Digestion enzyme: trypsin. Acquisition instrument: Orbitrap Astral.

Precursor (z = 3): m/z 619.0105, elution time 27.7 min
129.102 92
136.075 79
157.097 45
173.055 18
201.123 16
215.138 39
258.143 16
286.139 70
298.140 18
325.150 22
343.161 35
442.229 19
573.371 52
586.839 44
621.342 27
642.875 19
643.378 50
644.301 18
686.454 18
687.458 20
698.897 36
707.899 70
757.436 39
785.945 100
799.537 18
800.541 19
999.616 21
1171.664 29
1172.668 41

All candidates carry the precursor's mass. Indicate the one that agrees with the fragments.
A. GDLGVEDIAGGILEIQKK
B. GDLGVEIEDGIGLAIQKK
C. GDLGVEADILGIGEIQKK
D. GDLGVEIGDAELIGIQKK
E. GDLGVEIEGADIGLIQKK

D (GDLGVEIGDAELIGIQKK).

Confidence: secure, 99%
Annotated peaks:
y(1)-18 129.102
b(2) 173.055
a(3) 258.143
b(3) 286.139
b(4)-18 325.150
b(4) 343.161
b(5) 442.229
y(5) 573.371
y(12)(2+) 642.875
y(6) 686.454
y(7) 799.537
y(7) isotope 800.541
y(9) 999.616
y(11) 1171.664
y(11) isotope 1172.668